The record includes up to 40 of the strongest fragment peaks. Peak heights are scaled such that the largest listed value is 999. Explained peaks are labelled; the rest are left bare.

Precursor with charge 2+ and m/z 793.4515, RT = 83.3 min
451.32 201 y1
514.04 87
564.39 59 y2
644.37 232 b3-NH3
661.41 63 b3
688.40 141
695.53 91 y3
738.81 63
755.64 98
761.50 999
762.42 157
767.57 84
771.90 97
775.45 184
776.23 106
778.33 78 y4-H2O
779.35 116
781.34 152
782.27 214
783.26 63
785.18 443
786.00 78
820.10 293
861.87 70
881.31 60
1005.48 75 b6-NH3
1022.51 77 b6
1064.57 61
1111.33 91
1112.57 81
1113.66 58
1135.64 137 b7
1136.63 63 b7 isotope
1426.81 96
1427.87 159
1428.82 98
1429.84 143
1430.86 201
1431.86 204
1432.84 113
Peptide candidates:
  [TMTpro]-NNQETMIK[TMTpro] (fairly confident)
Chemical formula: C55[13C]14H118N14[15N]4O21S
Explained intensity: 18%
Cleavages seen: 4 of 7

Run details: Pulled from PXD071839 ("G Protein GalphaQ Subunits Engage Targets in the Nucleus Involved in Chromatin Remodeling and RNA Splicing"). Taxonomy: Homo sapiens. Sample details: strain: HEK293A; material: cells; extract: streptavidin pulldown of biotinylated proteins; multiplexed conditions: Galphaq(Q209L)-TurboID, Galphaq(wild type)-TurboID, TurboID-CaaX control. Proteins were digested with trypsin. MS2 spectra: CID, acquired on Orbitrap Fusion. Fragment tolerance: 0.5 m/z.